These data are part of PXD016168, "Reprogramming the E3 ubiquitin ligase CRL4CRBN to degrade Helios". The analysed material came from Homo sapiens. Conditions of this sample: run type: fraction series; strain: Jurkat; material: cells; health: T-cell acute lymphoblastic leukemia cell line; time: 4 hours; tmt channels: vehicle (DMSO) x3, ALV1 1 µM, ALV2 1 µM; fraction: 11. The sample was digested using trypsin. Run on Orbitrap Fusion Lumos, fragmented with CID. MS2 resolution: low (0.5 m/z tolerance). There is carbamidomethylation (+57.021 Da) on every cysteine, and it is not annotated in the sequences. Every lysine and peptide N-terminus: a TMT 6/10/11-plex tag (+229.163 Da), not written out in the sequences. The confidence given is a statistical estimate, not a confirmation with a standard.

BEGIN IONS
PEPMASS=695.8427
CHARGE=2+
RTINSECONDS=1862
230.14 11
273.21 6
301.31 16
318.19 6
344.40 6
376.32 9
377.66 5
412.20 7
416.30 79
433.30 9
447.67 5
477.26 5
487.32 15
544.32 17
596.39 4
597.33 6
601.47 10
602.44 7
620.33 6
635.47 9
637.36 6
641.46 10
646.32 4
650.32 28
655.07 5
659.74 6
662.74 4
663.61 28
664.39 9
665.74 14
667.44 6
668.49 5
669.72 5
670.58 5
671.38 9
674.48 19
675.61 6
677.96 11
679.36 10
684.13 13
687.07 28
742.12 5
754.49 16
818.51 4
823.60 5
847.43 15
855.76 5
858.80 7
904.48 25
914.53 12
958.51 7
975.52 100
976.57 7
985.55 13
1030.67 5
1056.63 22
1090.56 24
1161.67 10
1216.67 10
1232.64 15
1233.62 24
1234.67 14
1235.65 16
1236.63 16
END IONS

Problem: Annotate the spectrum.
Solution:
| m/z | ion |
|---|---|
| 273.21 | a1 |
| 301.31 | b1 |
| 318.19 | y2-NH3 |
| 416.30 | b2 |
| 477.26 | y4 |
| 487.32 | b3 |
| 544.32 | b4 |
| 620.33 | y5-NH3 |
| 637.36 | y5 |
| 641.46 | b5 |
| 687.07 | precursor-H2O²⁺ |
| 754.49 | b6 |
| 847.43 | y7 |
| 904.48 | y8 |
| 914.53 | b7 |
| 958.51 | y9-NH3 |
| 975.52 | y9 |
| 976.57 | y9 M+1 |
| 985.55 | b8 |
| 1056.63 | b9 |
| 1090.56 | y10 |
| 1216.67 | b10 |

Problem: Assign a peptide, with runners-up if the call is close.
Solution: ADAGPLCAACR [almost certain, 99%]

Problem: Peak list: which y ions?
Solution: y4, y5, y7, y8, y9 and y10.